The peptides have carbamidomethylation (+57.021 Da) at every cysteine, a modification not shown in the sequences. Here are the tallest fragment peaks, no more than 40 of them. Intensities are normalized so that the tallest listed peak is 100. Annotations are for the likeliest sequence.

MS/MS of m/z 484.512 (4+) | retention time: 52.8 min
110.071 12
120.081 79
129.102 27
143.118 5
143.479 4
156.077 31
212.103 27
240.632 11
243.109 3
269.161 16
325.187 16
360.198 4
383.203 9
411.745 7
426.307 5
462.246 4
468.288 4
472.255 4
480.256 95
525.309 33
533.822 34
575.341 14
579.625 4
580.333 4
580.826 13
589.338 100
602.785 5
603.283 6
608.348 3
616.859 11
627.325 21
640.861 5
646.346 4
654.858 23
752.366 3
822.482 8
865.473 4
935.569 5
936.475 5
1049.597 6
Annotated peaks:
m/z 110.071: imm. H
m/z 120.081: imm. F
m/z 156.077: y1
m/z 212.103: int. PN
m/z 240.632: y4^2+
m/z 243.109: int. NQ
m/z 269.161: y2
m/z 325.187: int. PNI
m/z 383.203: y3
m/z 411.745: b8^2+
m/z 426.307: b4
m/z 462.246: y4-H2O
m/z 468.288: b9^2+
m/z 472.255: int. FPNI
m/z 480.256: y4
m/z 525.309: b10^2+
m/z 580.333: b11-H2O^2+
m/z 580.826: b11-NH3^2+
m/z 589.338: b11^2+
m/z 627.325: y5
m/z 646.346: b12-NH3^2+
m/z 654.858: b12^2+
m/z 822.482: b8
m/z 935.569: b9
Putative peptide: KLALTASHINQMFPNIH - very high, 99%
Theoretical neutral mass: 1934.0196 Da; Share of listed intensity explained: 79%; Bond coverage: 10 of 16; Protein's organism: Caenorhabditis elegans; Specificity: one end was not made by the enzyme

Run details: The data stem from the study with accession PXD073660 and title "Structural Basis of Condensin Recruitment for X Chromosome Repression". The sample originates from Caenorhabditis elegans. enzyme=trypsin. MS instrument: Orbitrap Ascend.